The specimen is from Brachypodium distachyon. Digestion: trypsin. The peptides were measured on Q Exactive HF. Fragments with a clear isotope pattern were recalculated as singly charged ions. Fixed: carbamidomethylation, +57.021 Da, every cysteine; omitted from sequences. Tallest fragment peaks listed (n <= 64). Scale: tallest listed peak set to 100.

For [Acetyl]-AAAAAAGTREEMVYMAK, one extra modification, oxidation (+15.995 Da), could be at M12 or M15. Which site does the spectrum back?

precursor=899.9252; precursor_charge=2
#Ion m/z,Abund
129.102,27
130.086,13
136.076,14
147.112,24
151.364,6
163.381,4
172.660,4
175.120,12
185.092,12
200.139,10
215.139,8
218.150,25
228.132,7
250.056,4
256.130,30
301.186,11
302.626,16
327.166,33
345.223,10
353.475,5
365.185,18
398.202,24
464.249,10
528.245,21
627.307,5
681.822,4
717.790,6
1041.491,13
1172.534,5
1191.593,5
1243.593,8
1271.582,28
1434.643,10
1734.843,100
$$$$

The peptide is [Acetyl]-AAAAAAGTREEMVYM[Oxidation]AK; the site is M15. The ion evidence from y3+ at 365.185 and y4+ at 528.245 matches a modified M15 and not a modification on M12.

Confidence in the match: 0.99
Fragment assignments: 129.102: y1-H2O+, 130.086: y1-NH3+, 136.076: Imm-Y, 147.112: y1+, 185.092: b2+, 200.139: y2-H2O+, 218.150: y2+, 228.132: a3+, 256.130: b3+, 301.186: y3-CH4SO+, 327.166: b4+, 365.185: y3+, 398.202: b5+, 464.249: y4-CH4SO+, 528.245: y4+, 627.307: b8+, 1041.491: b11+, 1172.534: b12+